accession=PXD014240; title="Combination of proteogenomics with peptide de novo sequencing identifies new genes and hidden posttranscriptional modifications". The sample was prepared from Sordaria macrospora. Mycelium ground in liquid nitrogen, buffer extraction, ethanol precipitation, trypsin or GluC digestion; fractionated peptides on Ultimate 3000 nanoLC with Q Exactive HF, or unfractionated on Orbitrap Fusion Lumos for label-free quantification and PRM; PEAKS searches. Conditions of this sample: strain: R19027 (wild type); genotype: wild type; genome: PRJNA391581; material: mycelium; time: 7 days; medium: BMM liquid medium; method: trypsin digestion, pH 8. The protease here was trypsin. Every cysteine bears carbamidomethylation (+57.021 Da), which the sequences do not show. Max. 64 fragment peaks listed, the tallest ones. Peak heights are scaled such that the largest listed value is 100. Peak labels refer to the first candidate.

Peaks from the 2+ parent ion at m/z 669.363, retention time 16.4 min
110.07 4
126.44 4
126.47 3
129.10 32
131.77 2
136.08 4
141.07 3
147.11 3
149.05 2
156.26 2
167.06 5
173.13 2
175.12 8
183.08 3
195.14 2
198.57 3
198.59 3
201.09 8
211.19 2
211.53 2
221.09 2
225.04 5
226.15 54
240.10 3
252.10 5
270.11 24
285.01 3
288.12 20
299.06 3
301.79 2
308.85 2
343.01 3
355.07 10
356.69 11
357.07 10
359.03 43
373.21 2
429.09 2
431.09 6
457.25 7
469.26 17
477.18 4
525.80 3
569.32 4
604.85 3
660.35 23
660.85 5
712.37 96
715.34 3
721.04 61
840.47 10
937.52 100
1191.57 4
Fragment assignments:
937.52: y9
712.37: y7
226.15: int PK
270.11: b3-H2O
660.35: precursor-H2O++
288.12: b3
469.26: y9++
356.69: y7++
840.47: y8
201.09: b2
175.12: y1
457.25: y4
660.85: precursor-NH3++
569.32: y11++
525.80: y10++
183.08: b2-H2O
604.85: y12++
What it could be:
1. EASLPKPSAPANR, 99%
PTMs: none
Elemental formula: C57H96N18O19
Monoisotopic mass: 1336.7099 Da
Bond coverage: 8 of 12
Organism: Sordaria macrospora